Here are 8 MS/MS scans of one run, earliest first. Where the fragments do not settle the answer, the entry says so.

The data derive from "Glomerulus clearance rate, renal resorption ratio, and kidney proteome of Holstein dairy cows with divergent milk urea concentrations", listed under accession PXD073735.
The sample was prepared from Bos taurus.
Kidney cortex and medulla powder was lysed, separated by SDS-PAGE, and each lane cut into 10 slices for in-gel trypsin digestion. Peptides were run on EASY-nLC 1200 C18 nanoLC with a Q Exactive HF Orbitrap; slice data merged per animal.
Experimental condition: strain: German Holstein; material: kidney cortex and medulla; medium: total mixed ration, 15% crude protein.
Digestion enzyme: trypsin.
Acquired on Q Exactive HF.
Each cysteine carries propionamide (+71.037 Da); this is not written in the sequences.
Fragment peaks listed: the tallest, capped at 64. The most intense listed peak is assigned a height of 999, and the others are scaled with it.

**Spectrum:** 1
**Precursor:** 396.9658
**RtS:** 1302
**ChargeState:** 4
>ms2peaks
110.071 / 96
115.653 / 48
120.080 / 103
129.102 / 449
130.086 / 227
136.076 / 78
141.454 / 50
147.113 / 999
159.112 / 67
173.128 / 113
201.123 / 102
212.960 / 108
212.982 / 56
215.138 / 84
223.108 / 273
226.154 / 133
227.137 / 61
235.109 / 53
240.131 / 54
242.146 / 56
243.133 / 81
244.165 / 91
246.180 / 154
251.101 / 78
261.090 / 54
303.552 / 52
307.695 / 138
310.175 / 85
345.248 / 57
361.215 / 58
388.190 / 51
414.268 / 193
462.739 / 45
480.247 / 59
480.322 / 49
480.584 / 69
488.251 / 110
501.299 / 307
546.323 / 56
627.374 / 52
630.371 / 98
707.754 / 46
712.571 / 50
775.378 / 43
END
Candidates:
1) KPM[Dioxidation]VLGHEASGTVVK (prob. 35%)
2) something else (prob. 65%)
Peak assignments: 110.07 [immonium H] | 129.10 [y1-H2O] | 130.09 [y1-NH3] | 147.11 [y1] | 173.13 [y3²⁺] | 215.14 [y4-NH3²⁺] | 226.15 [b2] | 246.18 [y2] | 345.25 [y3] | 462.74 [b8²⁺] | 480.25 [b14³⁺] | 480.58 [b14³⁺ iso1] | 488.25 [b4]

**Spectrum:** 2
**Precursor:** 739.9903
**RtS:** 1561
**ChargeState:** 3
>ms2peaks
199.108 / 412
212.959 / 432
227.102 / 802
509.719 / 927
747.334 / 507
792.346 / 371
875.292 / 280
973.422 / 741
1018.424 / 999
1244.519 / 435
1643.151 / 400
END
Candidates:
1) KSCVEEPEPEPEATEGDGDK selected as M+1 (prob. 60%)
2) something else (prob. 40%)
Peak assignments: 199.11 [b2-NH3] | 227.10 [internal-EP] | 509.72 [y10²⁺] | 747.33 [b6] | 792.35 [y8] | 973.42 [b8] | 1018.42 [y10] | 1244.52 [y12]

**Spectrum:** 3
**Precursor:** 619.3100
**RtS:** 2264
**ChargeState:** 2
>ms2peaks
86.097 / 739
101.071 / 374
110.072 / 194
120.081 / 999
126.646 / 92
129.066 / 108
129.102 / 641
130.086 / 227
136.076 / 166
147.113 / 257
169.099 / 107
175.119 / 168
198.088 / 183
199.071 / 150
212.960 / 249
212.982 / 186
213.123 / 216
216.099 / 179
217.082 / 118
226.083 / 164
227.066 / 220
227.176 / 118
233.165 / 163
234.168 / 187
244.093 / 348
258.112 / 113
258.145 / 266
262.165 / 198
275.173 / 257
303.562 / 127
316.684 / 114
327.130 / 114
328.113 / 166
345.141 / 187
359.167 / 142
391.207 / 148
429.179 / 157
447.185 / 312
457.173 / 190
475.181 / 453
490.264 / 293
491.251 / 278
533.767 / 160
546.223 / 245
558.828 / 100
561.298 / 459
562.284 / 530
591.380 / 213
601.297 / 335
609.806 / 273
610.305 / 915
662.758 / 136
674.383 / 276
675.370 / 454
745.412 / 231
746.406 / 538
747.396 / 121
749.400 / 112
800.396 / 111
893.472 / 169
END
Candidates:
1) QDTFALASQ[Deamidated]QK (prob. 90%)
2) QDTFALASQQ[Deamidated]K (prob. 5%)
The peaks do not settle the modification site.
Error: +5.5 ppm
Cleavages seen: 8 of 10
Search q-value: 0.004
Protein's organism: Bos taurus
Peak assignments (first sequence): 86.10 [immonium L/I] | 101.07 [a1] | 120.08 [immonium F] | 129.10 [y1-H2O] | 130.09 [y1-NH3] | 147.11 [y1] | 199.07 [internal-DT-H2O] | 216.10 [a2] | 217.08 [internal-DT] | 226.08 [b2-H2O] | 227.07 [b2-NH3] | 244.09 [b2] | 258.15 [y2-NH3] | 275.17 [y2] | 327.13 [b3-H2O] | 328.11 [b3-NH3] | 345.14 [b3] | 475.18 [b4-NH3] | 491.25 [y4] | 546.22 [b5-NH3] | 562.28 [y5] | 610.31 [p-H2O²⁺] | 675.37 [y6] | 746.41 [y7] | 893.47 [y8]

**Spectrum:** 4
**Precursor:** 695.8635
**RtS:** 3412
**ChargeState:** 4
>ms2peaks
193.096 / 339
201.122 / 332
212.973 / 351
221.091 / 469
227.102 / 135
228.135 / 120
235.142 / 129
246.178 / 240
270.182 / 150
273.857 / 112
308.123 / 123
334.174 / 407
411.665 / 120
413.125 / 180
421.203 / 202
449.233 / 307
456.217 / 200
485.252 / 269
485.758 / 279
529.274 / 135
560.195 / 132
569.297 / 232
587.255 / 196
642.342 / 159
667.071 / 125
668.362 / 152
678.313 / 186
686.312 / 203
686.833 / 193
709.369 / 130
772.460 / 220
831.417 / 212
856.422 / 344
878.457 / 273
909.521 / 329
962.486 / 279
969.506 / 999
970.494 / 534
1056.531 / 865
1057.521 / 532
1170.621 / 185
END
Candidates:
1) VAVYATHNPAGTSVQNM[Oxidation]IHWLQVVK selected as M+1 (prob. 90%)
Cleavages seen: 7 of 24
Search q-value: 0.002
Protein's organism: Bos taurus
Peak assignments: 246.18 [y2] | 270.18 [b3] | 642.34 [y10²⁺] | 772.46 [y6] | 856.42 [b8] | 878.46 [y15²⁺] | 909.52 [y7]

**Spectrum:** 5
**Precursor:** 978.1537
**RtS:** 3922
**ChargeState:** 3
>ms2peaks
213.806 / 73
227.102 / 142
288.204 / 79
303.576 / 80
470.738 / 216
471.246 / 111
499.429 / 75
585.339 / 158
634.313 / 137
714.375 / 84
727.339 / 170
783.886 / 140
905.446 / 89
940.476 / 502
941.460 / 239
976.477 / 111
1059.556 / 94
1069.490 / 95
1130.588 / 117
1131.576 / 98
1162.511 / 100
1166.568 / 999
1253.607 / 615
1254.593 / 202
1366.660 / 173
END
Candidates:
1) ADAPSSPNSHVVYQLLSPEPEEPAELR (prob. 90%)
Error: +4.9 ppm
Cleavages seen: 8 of 26
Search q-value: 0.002
Protein's organism: Bos taurus
Peak assignments: 227.10 [internal-PE] | 288.20 [y2] | 470.74 [y8²⁺] | 585.34 [y5] | 714.38 [y6] | 727.34 [b14²⁺] | 783.89 [b15²⁺] | 940.48 [y8] | 1166.57 [y10] | 1253.61 [y11] | 1366.66 [y12]

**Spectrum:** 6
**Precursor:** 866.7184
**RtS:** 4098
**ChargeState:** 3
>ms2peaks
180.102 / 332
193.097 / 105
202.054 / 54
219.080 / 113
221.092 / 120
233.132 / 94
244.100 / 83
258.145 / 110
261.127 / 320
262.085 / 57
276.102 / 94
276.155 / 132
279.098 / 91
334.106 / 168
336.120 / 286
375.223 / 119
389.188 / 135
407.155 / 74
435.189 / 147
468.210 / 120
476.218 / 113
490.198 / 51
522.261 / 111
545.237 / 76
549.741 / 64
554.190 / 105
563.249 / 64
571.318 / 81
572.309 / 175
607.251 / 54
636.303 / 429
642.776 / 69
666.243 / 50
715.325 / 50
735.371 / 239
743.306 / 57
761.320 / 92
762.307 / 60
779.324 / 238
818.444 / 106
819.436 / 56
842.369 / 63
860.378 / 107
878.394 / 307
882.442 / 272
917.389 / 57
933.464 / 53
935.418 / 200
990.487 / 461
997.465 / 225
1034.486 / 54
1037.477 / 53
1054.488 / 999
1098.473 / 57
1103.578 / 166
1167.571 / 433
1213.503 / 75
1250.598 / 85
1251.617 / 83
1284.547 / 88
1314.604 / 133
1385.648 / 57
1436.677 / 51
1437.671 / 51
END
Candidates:
1) IM[Oxidation]QSSSEVGYDAMLGDFVNM[Dioxidation]VEK (prob. 60%)
2) IM[Oxidation]QSSSEVGYDAM[Dioxidation]LGDFVNMVEK (prob. 25%)
3) something else (prob. 15%)
The peaks do not settle the modification site.
Protein's organism: Bos taurus
Peak assignments (first sequence): 233.13 [a2] | 258.15 [y2-H2O] | 261.13 [b2] | 276.16 [y2] | 336.12 [internal-GYD] | 375.22 [y3] | 389.19 [b3] | 407.16 [internal-GYDA] | 435.19 [internal-VGYD] | 476.22 [b4] | 545.24 [b5-H2O] | 563.25 [b5] | 715.33 [b7-CH4SO] | 761.32 [b7-H2O] | 762.31 [b7-NH3] | 779.32 [b7] | 860.38 [b8-H2O] | 878.39 [b8] | 935.42 [b9] | 1098.47 [b10] | 1213.50 [b11] | 1284.55 [b12] | 1314.60 [y11] | 1385.65 [y12]

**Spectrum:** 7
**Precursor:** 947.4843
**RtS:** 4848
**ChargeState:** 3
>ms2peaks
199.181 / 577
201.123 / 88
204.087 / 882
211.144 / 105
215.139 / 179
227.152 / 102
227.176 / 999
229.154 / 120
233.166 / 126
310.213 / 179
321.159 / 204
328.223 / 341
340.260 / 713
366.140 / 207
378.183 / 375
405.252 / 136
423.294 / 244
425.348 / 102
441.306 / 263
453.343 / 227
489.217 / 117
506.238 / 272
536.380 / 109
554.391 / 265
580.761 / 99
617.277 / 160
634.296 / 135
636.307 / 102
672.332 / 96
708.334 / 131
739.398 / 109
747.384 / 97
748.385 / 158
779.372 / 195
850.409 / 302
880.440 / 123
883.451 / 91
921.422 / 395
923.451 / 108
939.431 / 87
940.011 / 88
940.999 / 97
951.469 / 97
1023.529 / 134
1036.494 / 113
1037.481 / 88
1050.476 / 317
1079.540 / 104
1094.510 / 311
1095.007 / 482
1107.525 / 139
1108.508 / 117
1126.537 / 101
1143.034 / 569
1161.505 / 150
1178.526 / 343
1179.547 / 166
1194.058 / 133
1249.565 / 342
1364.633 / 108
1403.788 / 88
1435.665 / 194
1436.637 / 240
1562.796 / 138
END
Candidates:
1) LILITPPPLCEAAWAQECLQQGCK selected as M+2 (prob. 99%)
Cleavages seen: 15 of 23
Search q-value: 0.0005
Protein's organism: Bos taurus
Peak assignments: 199.18 [a2] | 211.14 [internal-PL] | 215.14 [internal-IT] | 227.18 [b2] | 310.21 [internal-LIT-H2O] | 321.16 [y2] | 328.22 [internal-LIT] | 340.26 [b3] | 378.18 [y3] | 405.25 [internal-PPPL] | 425.35 [a4] | 441.31 [internal-ILIT] | 453.34 [b4] | 489.22 [y4-NH3] | 506.24 [y4] | 536.38 [b5-H2O] | 554.39 [b5] | 580.76 [y9-H2O²⁺] | 617.28 [y5-NH3] | 634.30 [y5] | 708.33 [internal-PPPLCE] | 747.38 [y6] | 748.39 [y6 iso1] | 921.42 [y7] | 1037.48 [y17-NH3²⁺] | 1050.48 [y8] | 1094.51 [y18²⁺] | 1095.01 [y18²⁺ iso1] | 1143.03 [y19²⁺] | 1161.51 [y9-NH3] | 1178.53 [y9] | 1249.57 [y10] | 1403.79 [b13] | 1435.67 [y11]

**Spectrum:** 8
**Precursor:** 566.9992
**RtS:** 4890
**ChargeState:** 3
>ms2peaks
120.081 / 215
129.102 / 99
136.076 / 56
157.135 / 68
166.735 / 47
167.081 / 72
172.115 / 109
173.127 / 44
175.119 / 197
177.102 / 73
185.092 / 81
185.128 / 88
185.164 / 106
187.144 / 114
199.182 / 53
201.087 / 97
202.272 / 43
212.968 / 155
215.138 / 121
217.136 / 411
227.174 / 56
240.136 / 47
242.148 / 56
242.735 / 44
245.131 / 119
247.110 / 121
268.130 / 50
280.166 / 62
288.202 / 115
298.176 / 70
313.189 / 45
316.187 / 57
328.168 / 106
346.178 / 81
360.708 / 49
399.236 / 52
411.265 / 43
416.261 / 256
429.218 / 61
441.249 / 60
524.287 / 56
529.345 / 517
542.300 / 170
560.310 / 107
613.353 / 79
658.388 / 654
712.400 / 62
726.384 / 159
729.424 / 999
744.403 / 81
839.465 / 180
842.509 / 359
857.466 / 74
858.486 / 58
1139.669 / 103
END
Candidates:
1) MLTLTPSILAELQLR (prob. 99%)
Error: +0.5 ppm
Cleavages seen: 10 of 14
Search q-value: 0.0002
Protein's organism: Bos taurus
Peak assignments: 157.14 [internal-LA-CO] | 167.08 [internal-PS-H2O] | 175.12 [y1] | 185.09 [internal-PS] | 185.13 [internal-LA] | 187.14 [internal-LT-CO] | 199.18 [internal-IL-CO] | 201.09 [internal-AE] | 215.14 [internal-LT] | 217.14 [a2] | 227.17 [internal-IL] | 242.15 [internal-LQ] | 245.13 [b2] | 280.17 [internal-PSI-H2O] | 288.20 [y2] | 298.18 [internal-PSI] | 316.19 [internal-TLT] | 328.17 [b3-H2O] | 346.18 [b3] | 399.24 [y3-NH3] | 416.26 [y3] | 441.25 [b4-H2O] | 529.35 [y4] | 542.30 [b5-H2O] | 560.31 [b5] | 658.39 [y5] | 712.40 [y6-NH3] | 726.38 [b7-H2O] | 729.42 [y6] | 839.47 [b8-H2O] | 842.51 [y7] | 1139.67 [y10]